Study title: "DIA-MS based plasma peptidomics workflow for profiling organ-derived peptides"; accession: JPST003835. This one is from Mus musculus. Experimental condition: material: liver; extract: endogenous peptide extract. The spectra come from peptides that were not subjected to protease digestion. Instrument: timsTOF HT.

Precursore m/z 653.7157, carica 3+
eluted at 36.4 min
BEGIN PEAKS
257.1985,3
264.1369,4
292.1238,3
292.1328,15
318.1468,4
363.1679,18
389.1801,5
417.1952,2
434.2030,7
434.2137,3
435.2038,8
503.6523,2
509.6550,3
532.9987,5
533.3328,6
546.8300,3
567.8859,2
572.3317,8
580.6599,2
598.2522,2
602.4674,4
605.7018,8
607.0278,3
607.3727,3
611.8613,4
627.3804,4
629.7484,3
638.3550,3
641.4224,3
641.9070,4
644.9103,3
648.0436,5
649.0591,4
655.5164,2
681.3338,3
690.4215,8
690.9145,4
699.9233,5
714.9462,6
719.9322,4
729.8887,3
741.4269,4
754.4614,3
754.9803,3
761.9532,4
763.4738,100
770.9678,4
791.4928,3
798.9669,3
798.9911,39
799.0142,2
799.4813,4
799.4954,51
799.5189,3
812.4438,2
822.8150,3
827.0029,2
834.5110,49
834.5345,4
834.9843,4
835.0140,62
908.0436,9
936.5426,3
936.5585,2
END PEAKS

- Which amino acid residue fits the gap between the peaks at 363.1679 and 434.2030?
  Here the gap is 71.0351, a match for alanine (A) with its residue mass of 71.0371.

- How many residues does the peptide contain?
  The peptide has 17 residues.

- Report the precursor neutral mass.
  1958.125 Da. Working: subtract the proton mass 1.00728 from the m/z, then multiply by 3.

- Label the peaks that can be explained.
  y9 2+ 567.89
y10 2+ +F 641.42
y11 2+ +F 714.95
y12 2+ +P 763.47
y13 2+ +A 798.99
y14 2+ +A 834.51
y15 2+ +F 908.04
y15 3+ 605.70
y16 2+ +G 936.56
b3 +SGF 292.13
b4 +A 363.17
b5 +A 434.20
b13 2+ 729.89
y2-H2O 257.20
a3 264.14
precursor-NH3 3+ 648.04
y13 2+ M+1 799.50
y14 2+ M+1 835.01

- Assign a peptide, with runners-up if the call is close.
  #1 SGFAAPFFIVRHQLLKK: 99%